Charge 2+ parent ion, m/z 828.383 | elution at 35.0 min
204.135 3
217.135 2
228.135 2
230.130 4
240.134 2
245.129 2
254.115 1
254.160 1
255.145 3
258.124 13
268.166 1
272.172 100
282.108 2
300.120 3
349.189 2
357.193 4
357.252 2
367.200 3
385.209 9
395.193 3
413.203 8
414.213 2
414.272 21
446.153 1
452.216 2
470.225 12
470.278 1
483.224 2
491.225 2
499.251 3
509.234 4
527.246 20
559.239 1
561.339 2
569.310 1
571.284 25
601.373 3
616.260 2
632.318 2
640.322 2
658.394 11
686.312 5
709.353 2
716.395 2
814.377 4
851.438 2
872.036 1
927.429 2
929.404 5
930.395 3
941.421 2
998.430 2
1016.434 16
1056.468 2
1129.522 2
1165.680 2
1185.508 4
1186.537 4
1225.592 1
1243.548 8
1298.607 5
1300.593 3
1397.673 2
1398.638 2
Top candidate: [Gln->pyro-Glu]-QSTLGGLSDQDPSDPR
Estimated confidence: 0.99
Lower-ranked matches: none found
Modified residues: cyclisation to pyroglutamate on the N-terminus; Cleavages seen: 10 of 15; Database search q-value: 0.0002; Source protein: LOW QUALITY PROTEIN: uncharacterized protein LOC113519879 (LOC113519879, A0ABM3MZ11); Taxon: Galleria mellonella; Measured neutral mass: 1654.751 Da; Order not shown by the fragments: Q1-T3, P12-D14, P15-R16
Identified fragments: int. LGG at 228.135, y2-H2O at 254.160, y2-NH3 at 255.145, y2 at 272.172, b3-H2O at 282.108, b3 at 300.120, a4 at 385.209, b4-H2O at 395.193, b4 at 413.203, int. SDQD at 446.153, b5-H2O at 452.216, b5 at 470.225, a6 at 499.251, b6-H2O at 509.234, b6 at 527.246, y5 at 571.284, y6 at 686.312, b8-H2O at 709.353, y7 at 814.377, y8 at 929.404, y9-H2O at 998.430, y9 at 1016.434, y10 at 1129.522, y11 at 1186.537, y12 at 1243.548

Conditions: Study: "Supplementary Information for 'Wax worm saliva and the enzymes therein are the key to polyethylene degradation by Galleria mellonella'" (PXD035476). Biological source: Galleria mellonella. Experimental condition: material: saliva; time: larva; medium: beeswax. Proteins were subjected to digestion with trypsin. Acquisition instrument: Q Exactive HF.